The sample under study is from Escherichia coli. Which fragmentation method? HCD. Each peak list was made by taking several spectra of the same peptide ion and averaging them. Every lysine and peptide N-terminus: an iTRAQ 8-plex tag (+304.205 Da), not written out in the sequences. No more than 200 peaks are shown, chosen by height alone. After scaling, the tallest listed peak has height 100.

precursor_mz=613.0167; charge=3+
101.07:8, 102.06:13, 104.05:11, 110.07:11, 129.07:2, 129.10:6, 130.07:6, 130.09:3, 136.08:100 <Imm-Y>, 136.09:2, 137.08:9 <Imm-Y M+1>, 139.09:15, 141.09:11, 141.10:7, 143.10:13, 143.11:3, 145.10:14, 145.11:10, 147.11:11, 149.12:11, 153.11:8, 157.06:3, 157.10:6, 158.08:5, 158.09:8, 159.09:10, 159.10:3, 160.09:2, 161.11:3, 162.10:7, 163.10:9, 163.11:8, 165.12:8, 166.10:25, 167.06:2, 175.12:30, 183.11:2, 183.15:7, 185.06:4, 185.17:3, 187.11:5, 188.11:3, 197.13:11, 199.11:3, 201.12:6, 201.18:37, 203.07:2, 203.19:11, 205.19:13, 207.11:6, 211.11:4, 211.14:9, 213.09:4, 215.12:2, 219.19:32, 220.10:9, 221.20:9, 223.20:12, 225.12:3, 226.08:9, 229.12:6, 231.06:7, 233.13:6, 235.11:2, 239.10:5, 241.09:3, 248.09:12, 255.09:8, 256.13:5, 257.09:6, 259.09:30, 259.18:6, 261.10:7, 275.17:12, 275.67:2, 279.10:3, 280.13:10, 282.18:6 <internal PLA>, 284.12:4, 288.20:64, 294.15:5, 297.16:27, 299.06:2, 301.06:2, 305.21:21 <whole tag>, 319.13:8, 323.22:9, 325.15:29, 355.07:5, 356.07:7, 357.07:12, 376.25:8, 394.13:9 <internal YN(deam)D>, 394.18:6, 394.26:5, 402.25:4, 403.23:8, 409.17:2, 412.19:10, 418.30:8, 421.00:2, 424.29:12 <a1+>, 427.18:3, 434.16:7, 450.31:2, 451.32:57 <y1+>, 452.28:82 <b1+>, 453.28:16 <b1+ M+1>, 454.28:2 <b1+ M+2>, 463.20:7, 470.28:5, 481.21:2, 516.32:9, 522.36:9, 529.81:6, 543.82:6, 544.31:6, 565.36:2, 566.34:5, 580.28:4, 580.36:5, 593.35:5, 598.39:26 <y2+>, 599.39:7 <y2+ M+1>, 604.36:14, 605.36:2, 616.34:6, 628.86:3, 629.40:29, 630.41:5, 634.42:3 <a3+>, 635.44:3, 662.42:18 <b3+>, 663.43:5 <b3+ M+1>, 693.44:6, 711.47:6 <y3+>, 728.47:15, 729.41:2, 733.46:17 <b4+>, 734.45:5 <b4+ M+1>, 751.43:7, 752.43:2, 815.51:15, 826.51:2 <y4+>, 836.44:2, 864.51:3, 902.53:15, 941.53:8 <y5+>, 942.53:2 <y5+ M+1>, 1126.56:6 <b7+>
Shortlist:
1. FPLAYN(deam)DLFK: 99%
Mods: deamidation on N6; Monoisotopic mass: 1836.0283 Da; From protein: Soluble lytic murein transglycosylase (slt, P0AGC3); Position in protein: 476-485; Taxon: Escherichia coli; Stretches of unproven order: P2-L3